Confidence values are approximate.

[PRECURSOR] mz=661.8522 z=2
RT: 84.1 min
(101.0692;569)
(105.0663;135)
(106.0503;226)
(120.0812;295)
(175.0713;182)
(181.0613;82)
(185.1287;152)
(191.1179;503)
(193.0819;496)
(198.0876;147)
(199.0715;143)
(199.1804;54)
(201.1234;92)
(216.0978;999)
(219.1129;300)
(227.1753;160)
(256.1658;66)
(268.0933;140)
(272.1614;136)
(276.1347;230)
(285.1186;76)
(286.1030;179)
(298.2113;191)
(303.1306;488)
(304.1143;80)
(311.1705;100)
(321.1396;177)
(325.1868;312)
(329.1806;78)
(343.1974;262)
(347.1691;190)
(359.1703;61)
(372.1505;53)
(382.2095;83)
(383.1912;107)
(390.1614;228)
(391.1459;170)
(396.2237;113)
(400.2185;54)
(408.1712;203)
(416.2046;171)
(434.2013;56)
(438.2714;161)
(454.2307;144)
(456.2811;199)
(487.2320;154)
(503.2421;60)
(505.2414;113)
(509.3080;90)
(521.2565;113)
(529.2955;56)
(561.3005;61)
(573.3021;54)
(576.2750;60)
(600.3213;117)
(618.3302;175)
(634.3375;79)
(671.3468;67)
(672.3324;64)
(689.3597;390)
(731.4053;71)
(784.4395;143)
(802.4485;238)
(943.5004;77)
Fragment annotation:
y1 106.0503
y2 193.0819
y3 321.1396
y4 408.1712
y5 521.2565
y6 634.3375
b2 219.1129
b3 347.1691
b4 434.2013
b5 505.2414
b6 618.3302
b7 689.3597
b8 802.4485
y2-H2O 175.0713
y3-H2O 303.1306
y3-NH3 304.1143
y4-H2O 390.1614
y4-NH3 391.1459
y5-H2O 503.2421
b5-H2O 487.2320
b6-H2O 600.3213
b7-H2O 671.3468
b7-NH3 672.3324
b8-H2O 784.4395
a2 191.1179
internal AL 185.1287
internal QS-H2O 198.0876
internal LL-CO 199.1804
internal LS 201.1234
internal QS 216.0978
internal LL 227.1753
internal ALA 256.1658
internal SAL 272.1614
internal FQ 276.1347
internal LAL 298.2113
internal LSQ-H2O 311.1705
internal LSQ 329.1806
internal SALA 343.1974
internal QSAL 400.2185
imm. F 120.0812
Assignment: AFQSALALLSQSS 0.99
Formula: C58H95N15O20; Precursor mass error: +1.6 ppm; Protein: Uncharacterized protein (SMACR_02838, A0A8S8ZTN4); Organism: Sordaria macrospora; Order taken from the database: A1-F2

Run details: Origin (species): Sordaria macrospora. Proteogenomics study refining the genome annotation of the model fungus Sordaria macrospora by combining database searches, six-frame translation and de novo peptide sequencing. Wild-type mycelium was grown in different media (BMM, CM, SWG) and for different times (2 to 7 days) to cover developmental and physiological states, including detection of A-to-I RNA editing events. Sample details: strain: R19027 (wild type); genotype: wild type; genome: PRJNA391581; material: mycelium; time: 7 days; medium: BMM liquid medium; method: trypsin digestion, pH 8. The digest was prepared with trypsin.